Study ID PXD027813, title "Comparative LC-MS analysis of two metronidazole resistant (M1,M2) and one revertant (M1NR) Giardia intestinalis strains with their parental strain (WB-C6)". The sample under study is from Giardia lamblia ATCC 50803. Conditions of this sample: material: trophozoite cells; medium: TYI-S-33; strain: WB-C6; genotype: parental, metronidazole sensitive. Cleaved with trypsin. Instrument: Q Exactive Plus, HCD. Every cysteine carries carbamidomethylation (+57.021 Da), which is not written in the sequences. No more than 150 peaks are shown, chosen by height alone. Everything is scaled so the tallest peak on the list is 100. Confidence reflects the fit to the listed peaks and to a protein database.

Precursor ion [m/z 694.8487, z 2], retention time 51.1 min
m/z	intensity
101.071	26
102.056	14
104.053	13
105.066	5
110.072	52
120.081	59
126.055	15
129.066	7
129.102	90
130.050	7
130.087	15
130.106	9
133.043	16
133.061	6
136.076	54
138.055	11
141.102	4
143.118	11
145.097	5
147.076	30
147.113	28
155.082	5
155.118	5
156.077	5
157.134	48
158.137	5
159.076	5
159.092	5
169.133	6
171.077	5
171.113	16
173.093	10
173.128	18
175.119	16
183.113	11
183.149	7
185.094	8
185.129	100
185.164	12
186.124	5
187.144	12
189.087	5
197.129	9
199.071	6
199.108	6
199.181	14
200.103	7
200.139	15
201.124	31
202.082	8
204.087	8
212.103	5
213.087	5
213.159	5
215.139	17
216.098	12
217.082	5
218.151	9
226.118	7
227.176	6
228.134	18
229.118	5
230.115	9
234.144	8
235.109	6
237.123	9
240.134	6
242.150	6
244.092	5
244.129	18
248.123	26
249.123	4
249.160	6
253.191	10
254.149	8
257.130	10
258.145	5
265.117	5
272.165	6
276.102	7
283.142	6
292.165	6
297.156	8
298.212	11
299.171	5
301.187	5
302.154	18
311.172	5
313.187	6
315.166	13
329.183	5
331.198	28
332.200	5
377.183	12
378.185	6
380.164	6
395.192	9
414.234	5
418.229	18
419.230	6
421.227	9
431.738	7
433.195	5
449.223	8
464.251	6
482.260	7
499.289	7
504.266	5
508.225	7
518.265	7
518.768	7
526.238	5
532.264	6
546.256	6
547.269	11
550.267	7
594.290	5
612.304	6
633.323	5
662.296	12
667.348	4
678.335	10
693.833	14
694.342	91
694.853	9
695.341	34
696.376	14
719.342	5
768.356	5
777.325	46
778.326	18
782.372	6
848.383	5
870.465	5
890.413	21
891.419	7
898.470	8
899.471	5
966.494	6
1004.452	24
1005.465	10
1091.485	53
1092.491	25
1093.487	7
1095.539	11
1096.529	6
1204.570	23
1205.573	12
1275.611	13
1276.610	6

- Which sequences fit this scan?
  #1 IALSNIDDESPSK	99%

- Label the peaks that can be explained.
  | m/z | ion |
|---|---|
| 102.056 | imm(E) |
| 129.102 | y1-H2O |
| 130.087 | y1-NH3 |
| 130.106 | y1-H2O iso1 |
| 147.113 | y1 |
| 157.134 | a2 |
| 158.137 | a2 iso1 |
| 185.129 | b2 |
| 234.144 | y2 |
| 297.156 | internal LSN-H2O |
| 298.212 | b3 |
| 313.187 | y3-H2O |
| 315.166 | internal LSN |
| 331.198 | y3 |
| 332.200 | y3 iso1 |
| 380.164 | y7-H2O++ |
| 418.229 | y4 |
| 419.230 | y4 iso1 |
| 482.260 | b5-NH3 |
| 499.289 | b5 |
| 547.269 | y5 |
| 662.296 | y6 |
| 694.853 | parent++ |
| 777.325 | y7 |
| 778.326 | y7 iso1 |
| 890.413 | y8 |
| 891.419 | y8 iso1 |
| 1004.452 | y9 |
| 1091.485 | y10 |
| 1092.491 | y10 iso1 |
| 1093.487 | y10 iso2 |
| 1204.570 | y11 |
| 1205.573 | y11 iso1 |
| 1275.611 | y12 |
| 1276.610 | y12 iso1 |

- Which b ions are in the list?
  b2, b3 and b5.

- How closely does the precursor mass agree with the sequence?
  The mass error is -0.2 ppm, as the calculated m/z is 694.8488.